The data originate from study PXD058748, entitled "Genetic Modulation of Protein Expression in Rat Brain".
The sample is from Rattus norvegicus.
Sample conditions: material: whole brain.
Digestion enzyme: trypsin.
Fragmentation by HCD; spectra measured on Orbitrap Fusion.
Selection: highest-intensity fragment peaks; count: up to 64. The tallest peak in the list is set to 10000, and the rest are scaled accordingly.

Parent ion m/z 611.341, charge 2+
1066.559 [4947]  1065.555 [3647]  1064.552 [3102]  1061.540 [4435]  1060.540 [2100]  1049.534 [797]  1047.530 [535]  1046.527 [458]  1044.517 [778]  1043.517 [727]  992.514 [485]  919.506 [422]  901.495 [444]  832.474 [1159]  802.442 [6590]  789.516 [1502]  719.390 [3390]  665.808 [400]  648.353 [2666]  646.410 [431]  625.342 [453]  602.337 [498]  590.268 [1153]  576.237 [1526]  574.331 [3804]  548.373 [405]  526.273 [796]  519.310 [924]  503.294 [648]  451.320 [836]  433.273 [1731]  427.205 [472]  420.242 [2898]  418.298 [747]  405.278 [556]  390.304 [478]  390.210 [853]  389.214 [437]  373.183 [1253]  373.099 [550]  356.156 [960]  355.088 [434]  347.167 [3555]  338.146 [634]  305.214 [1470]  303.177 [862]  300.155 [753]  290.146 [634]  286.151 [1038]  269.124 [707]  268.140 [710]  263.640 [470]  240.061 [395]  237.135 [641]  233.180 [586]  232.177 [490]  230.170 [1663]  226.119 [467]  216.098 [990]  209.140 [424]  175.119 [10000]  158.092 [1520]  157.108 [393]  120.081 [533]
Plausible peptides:
1) [TMTpro]-DVEALSQR, 99%
PTMs: a TMTpro tag on the N-terminus | Chemical formula: C45[13C]7H89N13[15N]2O18 | Monoisotopic mass: 1220.6686 Da | Explained intensity: 47% | Bonds covered: 7 of 7 | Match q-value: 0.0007 | Source protein: Myosin-10 (Myh10, Q9JLT0) | Protein positions: 1400-1407 | Order not shown by the fragments: none
Fragment matches: 175.119 y1+ | 802.442 y7+ | 574.331 y5+ | 719.390 b4+ | 420.242 b1+ | 648.353 b3+ | 158.092 y1-NH3+ | 305.214 whole tag | 373.183 y3-NH3+ | 832.474 b5+ | 286.151 y2-NH3+ | 216.098 int. SQ | 519.310 b2+ | 303.177 y2+ | 390.210 y3+ | 300.155 int. VEA | 503.294 y4+ | 602.337 p-H2O++ | 901.495 b6-H2O+ | 919.506 b6+ | 157.108 y1-H2O+